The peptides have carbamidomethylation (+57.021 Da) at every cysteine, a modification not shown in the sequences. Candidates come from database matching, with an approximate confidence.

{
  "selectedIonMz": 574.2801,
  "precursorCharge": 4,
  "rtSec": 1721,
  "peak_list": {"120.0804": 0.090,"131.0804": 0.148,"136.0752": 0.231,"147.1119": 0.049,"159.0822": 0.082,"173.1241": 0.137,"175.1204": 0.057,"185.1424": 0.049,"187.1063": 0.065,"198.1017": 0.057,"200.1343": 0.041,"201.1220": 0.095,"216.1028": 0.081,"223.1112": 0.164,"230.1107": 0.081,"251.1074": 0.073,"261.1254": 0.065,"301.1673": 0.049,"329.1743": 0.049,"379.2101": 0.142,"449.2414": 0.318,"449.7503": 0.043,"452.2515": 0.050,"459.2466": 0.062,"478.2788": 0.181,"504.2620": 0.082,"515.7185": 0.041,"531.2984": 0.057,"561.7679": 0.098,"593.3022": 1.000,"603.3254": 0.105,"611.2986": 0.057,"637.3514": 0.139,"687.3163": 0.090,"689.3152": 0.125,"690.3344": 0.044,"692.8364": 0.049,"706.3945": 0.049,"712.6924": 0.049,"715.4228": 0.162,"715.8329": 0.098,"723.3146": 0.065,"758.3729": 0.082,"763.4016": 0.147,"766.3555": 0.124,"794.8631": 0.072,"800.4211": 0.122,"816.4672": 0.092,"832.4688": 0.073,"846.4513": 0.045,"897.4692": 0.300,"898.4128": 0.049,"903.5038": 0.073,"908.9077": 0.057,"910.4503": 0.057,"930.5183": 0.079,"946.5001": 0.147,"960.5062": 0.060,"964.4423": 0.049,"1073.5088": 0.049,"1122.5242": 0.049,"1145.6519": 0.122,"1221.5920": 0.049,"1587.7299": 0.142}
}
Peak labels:
- 120.0804: Imm-F
- 131.0804: a2+
- 136.0752: Imm-Y
- 175.1204: y1+
- 230.1107: b3+
- 379.2101: y3+
- 478.2788: y4+
- 504.2620: b10++
- 561.7679: b11++
- 593.3022: y5+
- 611.2986: b12++
- 692.8364: b13++
- 706.3945: y6+
- 712.6924: y19+++
- 763.4016: y7+
- 766.3555: b14++
- 794.8631: b15++
- 846.4513: y8-CH4SO+
- 908.9077: b17++
- 910.4503: y8+
- 1073.5088: y9+
- 1122.5242: b11+
- 1221.5920: b12+
First choice: SAAVAGERQHDVYM(+15.99)GIDVFGR (0.99)
Modified residues: oxidation on M14; Elemental formula: C98H152N30O32S; Calculated mass: 2293.0910 Da; Mass error: +0.1 ppm; Bond coverage: 12 of 20; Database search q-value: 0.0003; Species: Cucumis melo

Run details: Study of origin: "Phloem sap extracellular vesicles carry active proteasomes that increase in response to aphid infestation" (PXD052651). The specimen is from Cucumis melo var. momordica. Sample details: material: phloem sap extracellular vesicles. Proteolysis: trypsin. For these measurements the instrument was TripleTOF 5600.